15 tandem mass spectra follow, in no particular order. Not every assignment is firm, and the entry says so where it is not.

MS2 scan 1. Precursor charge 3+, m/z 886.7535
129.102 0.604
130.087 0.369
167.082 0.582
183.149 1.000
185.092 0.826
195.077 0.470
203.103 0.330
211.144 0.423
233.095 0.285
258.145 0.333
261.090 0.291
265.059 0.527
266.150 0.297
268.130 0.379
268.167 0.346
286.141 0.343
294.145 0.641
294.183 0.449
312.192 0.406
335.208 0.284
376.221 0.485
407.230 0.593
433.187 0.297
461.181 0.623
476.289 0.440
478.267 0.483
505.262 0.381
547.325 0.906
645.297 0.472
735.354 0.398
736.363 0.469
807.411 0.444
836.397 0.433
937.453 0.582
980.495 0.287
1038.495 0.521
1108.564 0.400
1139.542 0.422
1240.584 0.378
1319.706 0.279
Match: MEPS(+79.97)PVLAPITTTTTTTTTEETQK (confidence 85%)
Formula: C109H185N26O46PS
Calculated mass: 2657.2395 Da
Observed mass: 2657.239 Da
Residues whose order the peaks leave open: M1-E2, P3-T13, T19-E20, T22-K24
Annotated peaks:
y1-H2O 129.102
y1-NH3 130.087
a2 233.095
y2-NH3 258.145
b2 261.090
int. PIT-H2O 294.183
int. PIT 312.192
y3 376.221
int. PS(+79.97)PV 461.181
y4 505.262
int. PS(+79.97)PVLA 645.297
y6 735.354
b7-H3PO4 736.363
b8-H3PO4 807.411
y7 836.397
y8 937.453
y9 1038.495
y10 1139.542
y11 1240.584

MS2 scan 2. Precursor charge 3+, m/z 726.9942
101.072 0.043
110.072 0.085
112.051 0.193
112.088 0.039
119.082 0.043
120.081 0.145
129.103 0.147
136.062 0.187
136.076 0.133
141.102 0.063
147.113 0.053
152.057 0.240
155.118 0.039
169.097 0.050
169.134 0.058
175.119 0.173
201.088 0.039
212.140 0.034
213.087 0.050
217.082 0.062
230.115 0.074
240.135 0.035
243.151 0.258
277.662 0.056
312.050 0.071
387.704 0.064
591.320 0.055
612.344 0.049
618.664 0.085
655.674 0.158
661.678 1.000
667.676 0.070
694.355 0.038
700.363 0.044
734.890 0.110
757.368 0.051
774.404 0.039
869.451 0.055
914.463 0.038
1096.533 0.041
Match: EGTARPVSATGS(+79.97)IGYS(+79.97)PGRR (confidence 45%) / EGTARPVSAT(+79.97)GSIGYS(+79.97)PGRR (confidence 35%) / EGTARPVS(+79.97)ATGSIGYS(+79.97)PGRR (confidence 5%)
The site of the modification is ambiguous.
Observed mass: 2177.961 Da
Annotated peaks (top candidate):
imm R-NH3 112.088
imm Y 136.076
y1 175.119
int. GTA 230.115
y4++ 243.151
y5-H3PO4++ 277.662
y7-H3PO4++ 387.704
b7-NH3 694.355
y7-H3PO4 774.404
b9 869.451
b12-H3PO4 1096.533

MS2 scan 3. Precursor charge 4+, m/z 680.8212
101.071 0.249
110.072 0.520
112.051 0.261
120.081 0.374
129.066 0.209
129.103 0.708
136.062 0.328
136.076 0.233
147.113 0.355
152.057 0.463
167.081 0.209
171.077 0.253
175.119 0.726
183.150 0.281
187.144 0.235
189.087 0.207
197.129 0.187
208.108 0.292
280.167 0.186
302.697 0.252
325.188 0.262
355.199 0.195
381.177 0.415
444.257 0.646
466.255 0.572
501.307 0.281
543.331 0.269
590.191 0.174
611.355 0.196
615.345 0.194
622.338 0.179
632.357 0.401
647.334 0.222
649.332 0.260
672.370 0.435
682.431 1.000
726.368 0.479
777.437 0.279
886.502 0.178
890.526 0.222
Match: QDSLTIPLS(+79.97)PS(+79.97)VANHNTIEVPATR (confidence 20%) / QDSLT(+79.97)IPLS(+79.97)PSVANHNTIEVPATR (confidence 15%) / QDS(+79.97)LTIPLS(+79.97)PSVANHNTIEVPATR (confidence 15%)
The site of the modification is ambiguous.
Observed mass: 2719.256 Da
Annotated peaks (top candidate):
a1 101.071
imm H 110.072
y1 175.119
y4 444.257
y5 543.331
y6 672.370
y8 886.502

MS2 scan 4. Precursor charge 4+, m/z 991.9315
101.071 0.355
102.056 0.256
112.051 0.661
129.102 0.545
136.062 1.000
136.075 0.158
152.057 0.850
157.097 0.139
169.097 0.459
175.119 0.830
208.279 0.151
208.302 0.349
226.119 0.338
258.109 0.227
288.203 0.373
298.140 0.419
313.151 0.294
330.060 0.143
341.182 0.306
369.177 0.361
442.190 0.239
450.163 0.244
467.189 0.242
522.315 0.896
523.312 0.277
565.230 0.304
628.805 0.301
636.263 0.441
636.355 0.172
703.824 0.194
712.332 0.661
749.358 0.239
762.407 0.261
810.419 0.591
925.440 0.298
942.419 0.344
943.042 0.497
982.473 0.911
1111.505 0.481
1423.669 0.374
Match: QGTES(+79.97)PALATSST(+79.97)PDKPASLAAGNEPSQEGDSSNPHIR (confidence 15%) / QGTES(+79.97)PALATSSTPDKPAS(+79.97)LAAGNEPSQEGDSSNPHIR (confidence 5%) / QGTES(+79.97)PALATSS(+79.97)TPDKPASLAAGNEPSQEGDSSNPHIR (confidence 5%) / QGTES(+79.97)PALATS(+79.97)STPDKPASLAAGNEPSQEGDSSNPHIR (confidence 5%)
The site of the modification is ambiguous.
Observed mass: 3963.697 Da
Annotated peaks (top candidate):
a1 101.071
imm E 102.056
y1 175.119
y2 288.203
int. PSQ 313.151
int. PDK 341.182
int. EPSQ 442.190
y4 522.315
y5 636.355
y13-NH3++ 703.824
y13++ 712.332
y7 810.419
y8 925.440
y9 982.473
y10 1111.505
y13 1423.669

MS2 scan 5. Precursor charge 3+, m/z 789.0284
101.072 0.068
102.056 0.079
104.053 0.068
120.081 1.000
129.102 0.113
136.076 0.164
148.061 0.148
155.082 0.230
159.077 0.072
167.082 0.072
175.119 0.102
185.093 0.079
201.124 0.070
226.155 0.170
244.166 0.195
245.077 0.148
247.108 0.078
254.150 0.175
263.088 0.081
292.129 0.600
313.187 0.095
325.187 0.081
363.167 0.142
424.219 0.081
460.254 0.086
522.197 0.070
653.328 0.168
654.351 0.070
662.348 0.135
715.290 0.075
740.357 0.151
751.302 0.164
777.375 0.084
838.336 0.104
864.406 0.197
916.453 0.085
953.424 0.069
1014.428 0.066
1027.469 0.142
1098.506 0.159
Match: KAS(+79.97)TTISGGMPGVAYSDTTSPTR (confidence 30%) / KASTTIS(+79.97)GGMPGVAYSDTTSPTR (confidence 25%) / KASTT(+79.97)ISGGMPGVAYSDTTSPTR (confidence 20%) / KAST(+79.97)TISGGMPGVAYSDTTSPTR (confidence 15%)
The site of the modification is ambiguous.
Observed mass: 2364.063 Da
Annotated peaks (top candidate):
imm M 104.053
imm Y 136.076
y1 175.119
int. PGV 254.150
int. PGVA 325.187
y4 460.254
y6 662.348
y7 777.375
y8 864.406
b10-H3PO4 916.453
b19++ 953.424
b10 1014.428
y9 1027.469
y10 1098.506

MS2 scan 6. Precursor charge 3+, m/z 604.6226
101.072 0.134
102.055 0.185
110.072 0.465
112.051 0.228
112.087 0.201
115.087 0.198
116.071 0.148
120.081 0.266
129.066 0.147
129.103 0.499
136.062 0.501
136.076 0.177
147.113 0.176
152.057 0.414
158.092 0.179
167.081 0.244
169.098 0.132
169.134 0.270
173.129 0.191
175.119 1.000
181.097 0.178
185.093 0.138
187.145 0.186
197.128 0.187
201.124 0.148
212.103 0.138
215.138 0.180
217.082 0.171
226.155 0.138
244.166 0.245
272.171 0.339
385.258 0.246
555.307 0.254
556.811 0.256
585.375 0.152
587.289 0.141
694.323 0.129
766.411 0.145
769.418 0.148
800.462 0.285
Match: SSTGVDGQT(+79.97)VNTTVPIR (confidence 35%) / S(+79.97)STGVDGQTVNTTVPIR (confidence 25%) / SS(+79.97)TGVDGQTVNTTVPIR (confidence 20%) / SST(+79.97)GVDGQTVNTTVPIR (confidence 10%)
The site of the modification is ambiguous.
Observed mass: 1810.846 Da
Annotated peaks (top candidate):
imm Q 101.072
imm R-NH3 112.087
y1-NH3 158.092
y1 175.119
y3 385.258
y5 585.375
y7 800.462

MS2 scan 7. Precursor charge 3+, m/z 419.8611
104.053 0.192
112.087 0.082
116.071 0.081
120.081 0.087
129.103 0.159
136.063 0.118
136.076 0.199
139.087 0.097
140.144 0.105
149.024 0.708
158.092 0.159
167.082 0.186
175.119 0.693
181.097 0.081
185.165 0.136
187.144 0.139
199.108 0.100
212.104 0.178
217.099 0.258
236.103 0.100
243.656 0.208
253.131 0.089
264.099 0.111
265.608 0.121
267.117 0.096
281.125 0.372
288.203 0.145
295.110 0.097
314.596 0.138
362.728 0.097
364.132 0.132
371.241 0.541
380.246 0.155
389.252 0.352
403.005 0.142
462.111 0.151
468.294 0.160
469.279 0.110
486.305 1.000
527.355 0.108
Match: MYS(+79.97)PNVPTLR (confidence 99%)
Formula: C52H85N14O18PS
Calculated mass: 1256.5625 Da
Observed mass: 1256.561 Da
Residues whose order the peaks leave open: M1-Y2, P4-V6
Annotated peaks:
imm M 104.053
imm R-NH3 112.087
imm Y 136.076
y1-NH3 158.092
y1 175.119
int. PT-H2O 181.097
int. PT 199.108
int. PN 212.104
y4++ 243.656
a2 267.117
y2 288.203
b2 295.110
b3-H3PO4 364.132
y3-H2O 371.241
y3 389.252
b3 462.111
y4-H2O 468.294
y4-NH3 469.279
y4 486.305

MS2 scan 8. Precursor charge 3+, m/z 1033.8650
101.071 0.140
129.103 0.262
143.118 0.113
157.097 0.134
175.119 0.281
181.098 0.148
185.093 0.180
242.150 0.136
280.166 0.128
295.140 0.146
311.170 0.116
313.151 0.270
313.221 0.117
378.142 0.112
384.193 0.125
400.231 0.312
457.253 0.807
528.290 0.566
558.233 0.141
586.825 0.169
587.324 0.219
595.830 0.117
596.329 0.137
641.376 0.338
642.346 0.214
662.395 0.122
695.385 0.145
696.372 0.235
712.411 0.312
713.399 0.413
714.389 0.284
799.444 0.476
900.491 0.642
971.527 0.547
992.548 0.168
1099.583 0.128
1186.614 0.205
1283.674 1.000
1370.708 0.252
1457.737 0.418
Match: KAIQNGTPLS(+79.97)PTLAGISSPSQATSALAGPGAR (confidence 95%) / KAIQNGTPLSPT(+79.97)LAGISSPSQATSALAGPGAR (confidence 5%)
The site of the modification is ambiguous.
Formula: C129H220N39O47P
Calculated mass: 3098.5761 Da
Observed mass: 3098.573 Da
Residues whose order the peaks leave open: K1-I3, Q4-T7, P8-I16, P29-A31
Annotated peaks (top candidate):
imm Q 101.071
int. SP-CO 157.097
y1 175.119
int. SP 185.093
int. IQ 242.150
int. PSQ-H2O 295.140
int. PSQ 313.151
b3 313.221
int. PLS(+79.97) 378.142
y4 400.231
y5 457.253
y6 528.290
b12-H3PO4++ 595.830
b12-H3PO4++ isotope 596.329
y7 641.376
y14++ 642.346
b7-H2O 695.385
b7-NH3 696.372
y8 712.411
b7 713.399
y9 799.444
y10 900.491
y11 971.527
b10-H3PO4 992.548
y12 1099.583
y13 1186.614
y14 1283.674
y15 1370.708
y16 1457.737

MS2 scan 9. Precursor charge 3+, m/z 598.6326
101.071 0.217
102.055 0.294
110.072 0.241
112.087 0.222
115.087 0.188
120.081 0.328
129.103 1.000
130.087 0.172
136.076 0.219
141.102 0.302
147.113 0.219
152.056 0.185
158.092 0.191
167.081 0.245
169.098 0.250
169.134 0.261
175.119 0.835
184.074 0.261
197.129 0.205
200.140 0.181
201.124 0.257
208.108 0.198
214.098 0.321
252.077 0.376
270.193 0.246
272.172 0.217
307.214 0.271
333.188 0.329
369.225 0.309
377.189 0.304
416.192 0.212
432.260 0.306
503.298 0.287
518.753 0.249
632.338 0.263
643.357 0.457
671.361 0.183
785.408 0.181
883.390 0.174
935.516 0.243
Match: SPMSRPPPLPPTS(+79.97)PPR (confidence 65%) / SPMSRPPPLPPT(+79.97)SPPR (confidence 15%) / S(+79.97)PMSRPPPLPPTSPPR (confidence 10%)
The site of the modification is ambiguous.
Observed mass: 1792.876 Da
Annotated peaks (top candidate):
imm R-NH3 112.087
y1-NH3 158.092
b2-H2O 167.081
y1 175.119
y2 272.172
y3 369.225
b7++ 377.189
y7++ 416.192

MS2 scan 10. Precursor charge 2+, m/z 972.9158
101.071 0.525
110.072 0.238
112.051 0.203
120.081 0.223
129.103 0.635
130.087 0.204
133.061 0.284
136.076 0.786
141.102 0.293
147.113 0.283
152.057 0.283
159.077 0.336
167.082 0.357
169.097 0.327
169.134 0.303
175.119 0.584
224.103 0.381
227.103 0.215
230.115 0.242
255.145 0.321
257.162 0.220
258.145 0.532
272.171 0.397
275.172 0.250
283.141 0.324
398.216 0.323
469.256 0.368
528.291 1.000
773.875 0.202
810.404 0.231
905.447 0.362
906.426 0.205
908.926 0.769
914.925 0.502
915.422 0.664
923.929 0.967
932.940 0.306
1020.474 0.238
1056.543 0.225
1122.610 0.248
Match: RAST(+79.97)WQDDVYDQQPR (confidence 50%) / RAS(+79.97)TWQDDVYDQQPR (confidence 40%)
The site of the modification is ambiguous.
Observed mass: 1943.817 Da
Annotated peaks (top candidate):
imm Q 101.071
imm Y 136.076
y1 175.119
y2-NH3 255.145
y2 272.171
b4-H3PO4 398.216
y4 528.291
y7 905.447
precursor-H3PO4++ 923.929
y8 1020.474

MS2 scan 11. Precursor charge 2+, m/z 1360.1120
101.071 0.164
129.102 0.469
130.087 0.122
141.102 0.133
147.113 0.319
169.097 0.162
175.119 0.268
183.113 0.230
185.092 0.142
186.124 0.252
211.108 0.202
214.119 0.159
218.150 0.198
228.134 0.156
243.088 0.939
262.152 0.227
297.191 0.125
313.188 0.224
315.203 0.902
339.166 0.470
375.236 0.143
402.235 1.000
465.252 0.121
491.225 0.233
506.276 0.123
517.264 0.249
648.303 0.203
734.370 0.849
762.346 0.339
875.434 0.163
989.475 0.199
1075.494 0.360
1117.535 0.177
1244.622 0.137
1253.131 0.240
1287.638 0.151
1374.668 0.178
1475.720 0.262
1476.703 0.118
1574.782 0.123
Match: (+42.01)-S(+79.97)VQTS(+79.97)PSKQVTSGIQNLNMDSPAK (confidence 35%) / (+42.01)-S(+79.97)VQTSPS(+79.97)KQVTSGIQNLNMDSPAK (confidence 30%) / (+42.01)-S(+79.97)VQT(+79.97)SPSKQVTSGIQNLNMDSPAK (confidence 30%)
The site of the modification is ambiguous.
Observed mass: 2718.209 Da
Annotated peaks (top candidate):
imm Q 101.071
y1-H2O 129.102
y1-NH3 130.087
int. PA-CO 141.102
y1 147.113
int. PA 169.097
int. PS 185.092
b2-H3PO4 211.108
y2 218.150
int. VQ 228.134
y3-H2O 297.191
int. PSK 313.188
y3 315.203
b3-H3PO4 339.166
y4 402.235
y5 517.264
y6 648.303
y7 762.346
y8 875.434
y9 989.475
y10 1117.535
y12 1287.638
y13 1374.668
y14 1475.720
y15 1574.782

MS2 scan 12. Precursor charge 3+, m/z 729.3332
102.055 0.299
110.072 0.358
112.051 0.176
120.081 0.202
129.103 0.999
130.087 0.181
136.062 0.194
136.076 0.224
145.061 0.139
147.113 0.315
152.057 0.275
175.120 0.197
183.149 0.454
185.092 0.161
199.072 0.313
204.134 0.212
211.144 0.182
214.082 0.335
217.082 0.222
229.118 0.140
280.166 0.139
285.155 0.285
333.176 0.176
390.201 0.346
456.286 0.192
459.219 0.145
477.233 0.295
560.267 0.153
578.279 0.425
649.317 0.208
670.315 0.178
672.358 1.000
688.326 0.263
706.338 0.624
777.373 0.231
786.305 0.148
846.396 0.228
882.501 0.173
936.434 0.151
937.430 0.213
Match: KVEVSEPLSGSES(+79.97)AGATSGGEK (confidence 75%) / KVEVSEPLSGS(+79.97)ESAGATSGGEK (confidence 15%) / KVEVSEPLS(+79.97)GSESAGATSGGEK (confidence 5%)
The site of the modification is ambiguous.
Observed mass: 2184.978 Da
Annotated peaks (top candidate):
imm E 102.055
y1-H2O 129.103
y1-NH3 130.087
int. SG 145.061
y1 147.113
int. SE-H2O 199.072
b2-NH3 211.144
int. SE 217.082
int. VE 229.118
y3 333.176
y4 390.201
b4 456.286
y5-H2O 459.219
y5 477.233
y6-H2O 560.267
y6 578.279
y7 649.317
b6 672.358
y8-H2O 688.326
y8 706.338
y9 777.373
y10-H3PO4 846.396
b8 882.501

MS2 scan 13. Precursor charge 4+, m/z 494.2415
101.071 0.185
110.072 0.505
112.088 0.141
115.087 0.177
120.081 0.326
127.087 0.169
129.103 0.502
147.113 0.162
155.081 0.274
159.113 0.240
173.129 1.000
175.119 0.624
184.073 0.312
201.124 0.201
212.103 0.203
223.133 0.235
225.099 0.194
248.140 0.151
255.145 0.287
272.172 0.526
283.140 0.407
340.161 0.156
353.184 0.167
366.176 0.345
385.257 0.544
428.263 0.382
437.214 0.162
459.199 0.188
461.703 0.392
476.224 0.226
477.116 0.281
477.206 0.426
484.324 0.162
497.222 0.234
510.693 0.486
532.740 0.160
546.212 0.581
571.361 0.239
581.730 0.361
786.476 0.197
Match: RES(+79.97)EVSHDAALGASVIPR (confidence 45%) / RESEVS(+79.97)HDAALGASVIPR (confidence 45%)
The site of the modification is ambiguous.
Observed mass: 1972.937 Da
Annotated peaks (top candidate):
imm H 110.072
imm R-NH3 112.088
y1 175.119
int. SH 225.099
y2-NH3 255.145
y2 272.172
y3 385.257
b8-H3PO4++ 461.703
y4 484.324
b9-H3PO4++ 497.222
b8++ 510.693
b10-H3PO4++ 532.740
b9++ 546.212
y5 571.361
b10++ 581.730

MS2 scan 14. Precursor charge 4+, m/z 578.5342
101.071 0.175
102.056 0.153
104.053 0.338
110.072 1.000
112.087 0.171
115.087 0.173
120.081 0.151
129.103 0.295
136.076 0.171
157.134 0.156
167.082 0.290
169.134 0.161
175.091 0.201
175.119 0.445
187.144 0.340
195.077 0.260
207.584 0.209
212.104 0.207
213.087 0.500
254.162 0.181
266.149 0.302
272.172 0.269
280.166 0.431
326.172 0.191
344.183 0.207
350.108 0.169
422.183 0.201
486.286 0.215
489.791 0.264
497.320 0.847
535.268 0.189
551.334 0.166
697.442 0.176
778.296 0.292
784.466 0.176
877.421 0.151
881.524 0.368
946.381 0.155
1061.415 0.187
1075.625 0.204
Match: (+42.01)-STIMASS(+79.97)PTHTPPPSTVPRPK (confidence 40%) / (+42.01)-STIMASSPTHT(+79.97)PPPSTVPRPK (confidence 30%) / (+42.01)-STIMAS(+79.97)SPTHTPPPSTVPRPK (confidence 10%) / (+42.01)-STIMASSPT(+79.97)HTPPPSTVPRPK (confidence 5%)
The site of the modification is ambiguous.
Observed mass: 2310.108 Da
Annotated peaks (top candidate):
a1 102.056
imm M 104.053
imm H 110.072
imm R-NH3 112.087
y1-H2O 129.103
b2-H2O 213.087
int. PR 254.162
b3-H2O 326.172
b3 344.183
y9++ 489.791
y4 497.320
y6 697.442
y7 784.466
y8 881.524
y10 1075.625

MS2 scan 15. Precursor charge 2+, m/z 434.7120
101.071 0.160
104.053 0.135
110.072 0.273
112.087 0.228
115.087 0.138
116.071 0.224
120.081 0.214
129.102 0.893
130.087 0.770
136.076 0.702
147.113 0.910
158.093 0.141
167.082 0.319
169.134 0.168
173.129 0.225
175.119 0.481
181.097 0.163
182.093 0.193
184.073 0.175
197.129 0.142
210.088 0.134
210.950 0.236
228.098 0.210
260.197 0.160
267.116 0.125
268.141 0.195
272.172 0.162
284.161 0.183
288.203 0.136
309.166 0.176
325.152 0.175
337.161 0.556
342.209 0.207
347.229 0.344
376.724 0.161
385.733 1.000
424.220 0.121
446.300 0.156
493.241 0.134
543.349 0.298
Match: SGT(+79.97)PVSLK (confidence 85%) / S(+79.97)GTPVSLK (confidence 10%)
The site of the modification is ambiguous.
Formula: C34H62N9O15P
Calculated mass: 867.4103 Da
Observed mass: 867.409 Da
Residues whose order the peaks leave open: S1-T3
Annotated peaks (top candidate):
y1-H2O 129.102
y1-NH3 130.087
y1 147.113
b3-H3PO4 228.098
y2 260.197
int. PVS 284.161
b4-H3PO4 325.152
y7-H3PO4++ 342.209
y3 347.229
b5-H3PO4 424.220
y4 446.300
y5 543.349

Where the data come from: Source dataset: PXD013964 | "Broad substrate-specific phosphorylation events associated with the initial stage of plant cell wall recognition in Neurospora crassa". Species of origin: Neurospora crassa. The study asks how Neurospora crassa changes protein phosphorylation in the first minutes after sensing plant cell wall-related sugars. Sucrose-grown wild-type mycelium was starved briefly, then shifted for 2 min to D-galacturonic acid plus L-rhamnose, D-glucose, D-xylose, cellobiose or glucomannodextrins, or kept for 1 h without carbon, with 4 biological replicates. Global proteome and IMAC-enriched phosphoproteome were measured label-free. Digest: trypsin. The mass spectrometer used for acquisition was Q Exactive.